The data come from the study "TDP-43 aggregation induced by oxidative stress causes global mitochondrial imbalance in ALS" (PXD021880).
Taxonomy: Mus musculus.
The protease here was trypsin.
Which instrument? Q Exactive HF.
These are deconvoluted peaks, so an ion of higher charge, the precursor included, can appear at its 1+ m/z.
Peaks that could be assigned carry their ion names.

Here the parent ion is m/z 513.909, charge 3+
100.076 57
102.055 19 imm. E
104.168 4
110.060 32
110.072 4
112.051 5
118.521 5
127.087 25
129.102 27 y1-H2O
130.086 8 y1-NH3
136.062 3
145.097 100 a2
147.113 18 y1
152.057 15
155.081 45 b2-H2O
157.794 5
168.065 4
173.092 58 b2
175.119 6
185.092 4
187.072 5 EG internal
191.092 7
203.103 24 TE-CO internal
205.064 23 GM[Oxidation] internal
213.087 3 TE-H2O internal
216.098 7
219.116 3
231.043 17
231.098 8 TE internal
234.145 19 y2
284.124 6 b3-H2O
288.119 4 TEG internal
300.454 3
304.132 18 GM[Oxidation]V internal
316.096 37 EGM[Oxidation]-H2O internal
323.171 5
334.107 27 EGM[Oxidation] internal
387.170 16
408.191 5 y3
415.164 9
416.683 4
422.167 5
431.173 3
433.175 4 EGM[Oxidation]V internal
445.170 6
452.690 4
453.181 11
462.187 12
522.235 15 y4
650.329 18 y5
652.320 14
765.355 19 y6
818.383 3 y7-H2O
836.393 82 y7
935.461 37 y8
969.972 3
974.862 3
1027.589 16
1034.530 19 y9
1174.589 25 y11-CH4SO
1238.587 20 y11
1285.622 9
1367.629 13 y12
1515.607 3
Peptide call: ATEGM[Oxidation]VVADKNC[Propionamide]SK
Confidence in the match: 0.90
Mods: oxidation on M5 and propionamide on C12
Chemical formula: C61H106N18O24S2
Monoisotopic mass: 1538.7069 Da
Matched intensity: 68%
Bonds covered: 11 of 13
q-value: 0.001
Taxon: Mus musculus
Precursor neutral mass: 1538.705 Da